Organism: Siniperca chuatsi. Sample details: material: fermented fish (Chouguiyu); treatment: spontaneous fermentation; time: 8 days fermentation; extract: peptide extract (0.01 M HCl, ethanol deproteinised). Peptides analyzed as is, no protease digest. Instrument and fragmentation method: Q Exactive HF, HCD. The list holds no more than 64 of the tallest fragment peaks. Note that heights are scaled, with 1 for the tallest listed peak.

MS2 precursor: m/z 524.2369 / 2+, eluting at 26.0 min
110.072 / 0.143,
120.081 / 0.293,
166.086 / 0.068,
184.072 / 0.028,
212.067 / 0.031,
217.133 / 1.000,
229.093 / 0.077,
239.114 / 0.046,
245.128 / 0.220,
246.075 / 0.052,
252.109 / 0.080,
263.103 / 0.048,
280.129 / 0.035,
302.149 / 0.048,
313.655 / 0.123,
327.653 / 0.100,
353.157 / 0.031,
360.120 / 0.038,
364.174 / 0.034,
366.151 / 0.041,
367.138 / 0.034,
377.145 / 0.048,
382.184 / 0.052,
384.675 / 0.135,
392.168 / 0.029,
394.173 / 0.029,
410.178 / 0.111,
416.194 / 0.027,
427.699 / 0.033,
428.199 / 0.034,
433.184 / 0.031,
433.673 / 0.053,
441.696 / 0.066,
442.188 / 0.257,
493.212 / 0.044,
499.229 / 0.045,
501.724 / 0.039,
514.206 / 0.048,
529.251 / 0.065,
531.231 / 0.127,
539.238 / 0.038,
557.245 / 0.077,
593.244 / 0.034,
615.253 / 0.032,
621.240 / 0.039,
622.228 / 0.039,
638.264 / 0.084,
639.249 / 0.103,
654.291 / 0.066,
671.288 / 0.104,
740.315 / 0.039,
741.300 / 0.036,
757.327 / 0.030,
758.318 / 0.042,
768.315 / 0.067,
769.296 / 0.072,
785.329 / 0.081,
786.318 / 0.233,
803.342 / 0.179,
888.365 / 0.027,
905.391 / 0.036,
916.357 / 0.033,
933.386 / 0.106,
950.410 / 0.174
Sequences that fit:
1. PFGNTHNNF (confidence 99%)
Calculated monoisotopic mass: 1046.4570 Da
Precursor mass error: +2.2 ppm
Explained intensity: 66%
Backbone bonds with an ion: 8 of 8
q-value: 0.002
From protein: creatine kinase (C7ASM1)
Observed mass: 1046.459 Da
Stretches of unproven order: none
Fragment annotation:
110.072 / 0.143 = imm(H),
120.081 / 0.293 = imm(F),
166.086 / 0.068 = y1,
184.072 / 0.028 = unknown,
212.067 / 0.031 = unknown,
217.133 / 1.000 = a2,
229.093 / 0.077 = internal NN,
239.114 / 0.046 = internal TH,
245.128 / 0.220 = b2,
246.075 / 0.052 = unknown,
252.109 / 0.080 = internal HN,
263.103 / 0.048 = y2-17,
280.129 / 0.035 = y2,
302.149 / 0.048 = b3,
313.655 / 0.123 = unknown,
327.653 / 0.100 = b6(2+),
353.157 / 0.031 = internal NTH,
360.120 / 0.038 = unknown,
364.174 / 0.034 = unknown,
366.151 / 0.041 = internal HNN,
367.138 / 0.034 = unknown,
377.145 / 0.048 = y3-17,
382.184 / 0.052 = unknown,
384.675 / 0.135 = b7(2+),
392.168 / 0.029 = unknown,
394.173 / 0.029 = y3,
410.178 / 0.111 = internal GNTH,
416.194 / 0.027 = b4,
427.699 / 0.033 = unknown,
428.199 / 0.034 = unknown,
433.184 / 0.031 = b8-17(2+),
433.673 / 0.053 = unknown,
441.696 / 0.066 = b8(2+),
442.188 / 0.257 = unknown,
493.212 / 0.044 = unknown,
499.229 / 0.045 = b5-18,
501.724 / 0.039 = unknown,
514.206 / 0.048 = y4-17,
529.251 / 0.065 = unknown,
531.231 / 0.127 = y4,
539.238 / 0.038 = unknown,
557.245 / 0.077 = unknown,
593.244 / 0.034 = unknown,
615.253 / 0.032 = y5-17,
621.240 / 0.039 = unknown,
622.228 / 0.039 = unknown,
638.264 / 0.084 = unknown,
639.249 / 0.103 = unknown,
654.291 / 0.066 = unknown,
671.288 / 0.104 = unknown,
740.315 / 0.039 = unknown,
741.300 / 0.036 = unknown,
757.327 / 0.030 = unknown,
758.318 / 0.042 = unknown,
768.315 / 0.067 = unknown,
769.296 / 0.072 = unknown,
785.329 / 0.081 = y7-18,
786.318 / 0.233 = y7-17,
803.342 / 0.179 = y7,
888.365 / 0.027 = unknown,
905.391 / 0.036 = unknown,
916.357 / 0.033 = unknown,
933.386 / 0.106 = y8-17,
950.410 / 0.174 = y8